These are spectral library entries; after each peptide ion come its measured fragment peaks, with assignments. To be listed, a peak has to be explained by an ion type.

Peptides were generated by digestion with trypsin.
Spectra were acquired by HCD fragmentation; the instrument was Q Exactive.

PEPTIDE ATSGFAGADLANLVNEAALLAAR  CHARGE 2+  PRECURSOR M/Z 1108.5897
175.119  20 y1, 246.156  23 y2, 292.128  11 internal SGF, 299.134  9 b4-H2O, 299.171  9 internal LAN
315.129  7 internal NEA, 317.193  57 y3, 363.166  10 internal SGFA, 430.277  41 y4, 436.219  19 a5
446.202  23 b5-H2O, 464.214  18 b5, 507.257  9 a6, 517.240  29 b6-H2O, 535.250  19 b6
543.361  31 y5, 574.261  15 b7-H2O, 592.271  12 b7, 614.397  28 y6, 645.298  17 b8-H2O
663.308  14 b8, 685.436  31 y7, 760.323  9 b9-H2O, 778.335  24 b9, 814.479  21 y8
873.410  19 b10-H2O, 891.421  17 b10, 928.521  92 y9, 944.449  14 b11-H2O, 962.459  14 b11
1027.589  87 y10, 1076.502  8 b12, 1099.577  10 precursor-H2O 2+, 1140.675  45 y11, 1171.571  13 b13-H2O
1189.585  16 b13, 1237.681  7 y12-NH3, 1254.717  100 y12, 1308.730  7 y13-NH3, 1325.754  99 y13
1438.839  43 y14, 1553.864  70 y15, 1624.901  23 y16, 1664.897  6 y17-NH3, 1681.925  80 y17
1752.960  41 y18
Estimated confidence: 0.99

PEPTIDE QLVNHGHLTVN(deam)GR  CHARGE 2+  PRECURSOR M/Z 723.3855
110.072  3 Imm-H, 175.119  7 y1, 214.155  6 a2, 224.139  2 b2-H2O, 232.140  49 y2
242.150  8 b2, 341.219  4 b3, 347.167  19 y3, 437.250  2 b4-H2O, 446.238  4 y4
496.256  6 y9 2+, 547.286  12 y5, 553.280  7 y10 2+, 575.297  4 b5-NH3, 592.319  3 b5
602.812  9 y11 2+, 632.316  2 b6-NH3, 649.341  2 b6, 659.355  3 y12 2+, 660.369  7 y6
714.378  43 precursor-H2O 2+, 714.873  100 precursor-NH3 2+, 769.377  5 b7-NH3, 786.396  2 b7, 797.429  6 y7
854.447  17 y8, 882.460  4 b8-NH3, 899.483  3 b8, 991.514  7 y9, 1082.583  3 b10-NH3
1099.591  2 b10, 1105.553  7 y10, 1106.539  3 y10 iso1, 1196.621  4 b11-H2O, 1197.604  9 b11-NH3
1214.628  6 b11, 1215.615  2 b11 iso1
Estimated confidence: 0.99